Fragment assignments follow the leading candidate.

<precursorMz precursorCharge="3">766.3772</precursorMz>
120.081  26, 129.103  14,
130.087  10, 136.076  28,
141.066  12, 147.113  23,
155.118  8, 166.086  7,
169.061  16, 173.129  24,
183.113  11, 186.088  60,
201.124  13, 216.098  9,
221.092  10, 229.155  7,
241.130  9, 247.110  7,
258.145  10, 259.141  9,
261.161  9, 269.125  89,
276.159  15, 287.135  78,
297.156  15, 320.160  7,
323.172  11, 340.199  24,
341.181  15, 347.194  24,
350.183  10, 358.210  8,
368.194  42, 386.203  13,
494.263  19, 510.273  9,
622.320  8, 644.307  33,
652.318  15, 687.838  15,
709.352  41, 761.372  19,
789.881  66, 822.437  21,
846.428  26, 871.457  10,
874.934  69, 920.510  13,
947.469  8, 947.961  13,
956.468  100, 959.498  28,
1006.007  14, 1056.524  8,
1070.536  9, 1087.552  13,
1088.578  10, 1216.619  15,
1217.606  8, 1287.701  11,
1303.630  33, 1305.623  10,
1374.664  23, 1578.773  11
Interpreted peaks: immonium F 120.08, y1-H2O 129.10, y1-NH3 130.09, immonium Y 136.08, y1 147.11, b2-NH3 169.06, int TV-CO 173.13, int TV-H2O 183.11, b2 186.09, int TV 201.12, int NT 216.10, int YG 221.09, y2-H2O 258.15, a3 259.14, b3-H2O 269.13, y2 276.16, b3 287.14, int VYG 320.16, y3 347.19, a4 358.21, b4-H2O 368.19, b4 386.20, y4 494.26, y5 622.32, y11 2+ 652.32, y12 2+ 687.84, y6 709.35, y13 2+ 761.37, y14 2+ 789.88, y7 822.44, y15 2+ 846.43, y16 2+ 874.93, y17-H2O 2+ 947.47, y17-NH3 2+ 947.96, y17 2+ 956.47, y8 959.50, y18 2+ 1006.01, y19 2+ 1056.52, y9-NH3 1070.54, y9 1087.55, y11 1303.63, y12 1374.66, y14 1578.77
Likeliest peptide: ANTVYGLGFASEQHLSQFAEK 99%
Modifications: none; Calculated mass: 2296.1124 Da; Mass error: -1.1 ppm; Source protein: Homer scaffold protein 3 (HOMER3, A0A8V1AA25); Neutral mass: 2296.110 Da; Stretches of unproven order: A1-N2, S11-E12

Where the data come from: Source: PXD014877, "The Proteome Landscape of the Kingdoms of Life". The digest was prepared with trypsin. Peptides were fragmented with HCD and the spectra were recorded on Q Exactive.